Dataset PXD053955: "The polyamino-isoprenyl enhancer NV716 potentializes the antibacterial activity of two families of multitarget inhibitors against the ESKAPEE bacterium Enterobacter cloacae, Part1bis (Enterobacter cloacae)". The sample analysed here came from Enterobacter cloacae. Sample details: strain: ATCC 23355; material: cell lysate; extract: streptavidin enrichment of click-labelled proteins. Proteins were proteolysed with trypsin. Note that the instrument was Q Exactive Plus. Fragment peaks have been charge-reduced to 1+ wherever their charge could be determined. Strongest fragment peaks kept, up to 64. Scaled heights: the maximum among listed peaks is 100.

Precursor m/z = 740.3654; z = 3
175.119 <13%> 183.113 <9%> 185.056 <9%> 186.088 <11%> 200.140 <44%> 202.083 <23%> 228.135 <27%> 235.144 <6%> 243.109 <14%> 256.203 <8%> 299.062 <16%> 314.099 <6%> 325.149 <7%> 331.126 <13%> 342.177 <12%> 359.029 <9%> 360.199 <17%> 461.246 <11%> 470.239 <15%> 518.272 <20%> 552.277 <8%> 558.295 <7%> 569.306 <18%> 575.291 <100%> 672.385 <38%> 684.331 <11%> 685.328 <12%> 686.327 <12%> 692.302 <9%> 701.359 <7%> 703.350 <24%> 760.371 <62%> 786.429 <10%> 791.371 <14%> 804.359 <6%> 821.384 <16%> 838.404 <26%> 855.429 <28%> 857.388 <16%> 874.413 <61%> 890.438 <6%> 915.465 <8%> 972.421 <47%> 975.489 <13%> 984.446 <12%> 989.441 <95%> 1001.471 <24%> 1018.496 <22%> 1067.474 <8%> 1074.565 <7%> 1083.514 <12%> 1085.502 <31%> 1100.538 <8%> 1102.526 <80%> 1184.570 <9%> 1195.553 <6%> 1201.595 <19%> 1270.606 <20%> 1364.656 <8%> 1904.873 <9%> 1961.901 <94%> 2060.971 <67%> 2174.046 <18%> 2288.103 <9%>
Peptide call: NLNQVDK[Carbamyl]YVLDNGQGGTGQR
Assignment confidence: 0.90
Competing matches: none
Modifications: carbamylation on K7
Mass error: +0.8 ppm
Explained intensity: 64%
Backbone bonds with an ion: 17 of 19
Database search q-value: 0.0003
From protein: Multifunctional fusion protein (trpCF, A0A7H8UGB3)
Location: 369-388
Protein's organism: Enterobacter cloacae
Peak identities:
175.119 y1
360.199 y3
461.246 y4
518.272 y5
575.291 y6
703.350 y7
760.371 y8
874.413 y9
989.441 y10
1102.526 y11
1201.595 y12
1364.656 y13
228.135 b2
342.177 b3
470.239 b4
569.306 b5
684.331 b6
855.429 b7
1018.496 b8
686.327 y7-NH3
857.388 y9-NH3
972.421 y10-NH3
1085.502 y11-NH3
1184.570 y12-NH3
325.149 b3-NH3
552.277 b5-NH3
838.404 b7-NH3
1001.471 b8-NH3
1100.538 b9-NH3
200.140 a2
186.088 internal GQ
243.109 internal NQ